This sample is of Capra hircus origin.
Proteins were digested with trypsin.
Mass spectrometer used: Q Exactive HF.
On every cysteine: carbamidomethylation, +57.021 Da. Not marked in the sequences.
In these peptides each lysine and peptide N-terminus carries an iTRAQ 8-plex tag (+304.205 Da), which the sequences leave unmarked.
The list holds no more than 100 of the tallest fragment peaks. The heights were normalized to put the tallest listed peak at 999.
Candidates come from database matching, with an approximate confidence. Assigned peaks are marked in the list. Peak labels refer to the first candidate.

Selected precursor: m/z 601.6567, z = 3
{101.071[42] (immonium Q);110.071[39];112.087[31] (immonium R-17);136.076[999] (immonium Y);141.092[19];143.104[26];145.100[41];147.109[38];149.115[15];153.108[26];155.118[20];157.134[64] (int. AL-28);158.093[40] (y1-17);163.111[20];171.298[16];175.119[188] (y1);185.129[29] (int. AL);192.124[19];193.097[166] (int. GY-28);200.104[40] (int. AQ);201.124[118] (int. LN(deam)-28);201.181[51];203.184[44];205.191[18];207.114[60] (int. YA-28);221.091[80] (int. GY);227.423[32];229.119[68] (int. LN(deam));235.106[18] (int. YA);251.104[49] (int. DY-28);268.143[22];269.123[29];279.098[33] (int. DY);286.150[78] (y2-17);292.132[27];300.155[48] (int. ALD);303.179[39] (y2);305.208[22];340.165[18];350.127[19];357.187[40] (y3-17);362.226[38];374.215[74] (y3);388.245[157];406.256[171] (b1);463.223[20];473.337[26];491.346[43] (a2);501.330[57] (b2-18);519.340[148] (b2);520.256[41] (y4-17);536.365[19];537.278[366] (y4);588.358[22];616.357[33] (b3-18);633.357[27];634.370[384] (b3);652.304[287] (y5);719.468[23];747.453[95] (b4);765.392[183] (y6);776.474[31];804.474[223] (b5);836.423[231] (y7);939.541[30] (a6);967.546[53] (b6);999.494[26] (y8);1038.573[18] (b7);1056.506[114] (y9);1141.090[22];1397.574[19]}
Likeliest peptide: TLN(deam)LGYALDYAQR
P(correct): 99%
Molecular formula: C74[13C]7H127N20[15N]O25; Share of listed intensity explained: 83%; Cleavages seen: 12 of 12; Precursor neutral mass: 1801.948 Da